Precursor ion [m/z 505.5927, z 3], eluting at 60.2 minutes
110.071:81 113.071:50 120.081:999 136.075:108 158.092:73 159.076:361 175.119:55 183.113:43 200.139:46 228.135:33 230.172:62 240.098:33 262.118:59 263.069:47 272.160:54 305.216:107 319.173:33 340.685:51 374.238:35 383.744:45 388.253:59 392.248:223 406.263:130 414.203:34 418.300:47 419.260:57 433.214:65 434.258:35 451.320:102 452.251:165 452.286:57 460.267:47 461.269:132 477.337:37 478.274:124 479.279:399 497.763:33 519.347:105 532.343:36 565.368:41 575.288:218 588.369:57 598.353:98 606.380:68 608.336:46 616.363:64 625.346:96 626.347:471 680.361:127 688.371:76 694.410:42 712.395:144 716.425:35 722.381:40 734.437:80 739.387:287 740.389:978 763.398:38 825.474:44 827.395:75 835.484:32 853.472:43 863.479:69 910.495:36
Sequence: [TMTpro]-M[Oxidation]IDM[Oxidation]LAANSGR
Estimated probability: 0.90
Molecular formula: C55[13C]7H108N16[15N]2O21S2 | Calculated mass: 1513.7553 Da | Share of listed intensity explained: 14% | Backbone bonds with an ion: 7 of 10 | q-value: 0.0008 | Source protein: Probable ATP-dependent RNA helicase DDX46 (DDX46, Q7L014) | Residues: 506-516 | Observed mass: 1513.756 Da | Residues the ladder does not order: I2-D3, S9-G10
Peaks accounted for: 158.092 is y1-NH3, 175.119 is y1, 305.216 is intact tag, 319.173 is y3, 433.214 is y4, 452.251 is b1, 575.288 is y6, 616.363 is b3-CH4SO, 680.361 is b3, 688.371 is y7, 763.398 is b4-CH4SO, 827.395 is b4

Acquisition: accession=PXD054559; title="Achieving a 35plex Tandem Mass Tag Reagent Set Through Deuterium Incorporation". The sample originates from Homo sapiens. Cell lysis in 8 M urea/EPPS, reduction (TCEP), alkylation (iodoacetamide), chloroform-methanol precipitation, Lys-C/trypsin digestion, TMTpro/TMTproD labelling with bridge channel, pooling, Sep-Pak desalting; Orbitrap Exploris 480 / Eclipse LC-MS/MS. Conditions of this sample: material: cells. The enzyme used for digestion was trypsin. The fragments were produced by HCD.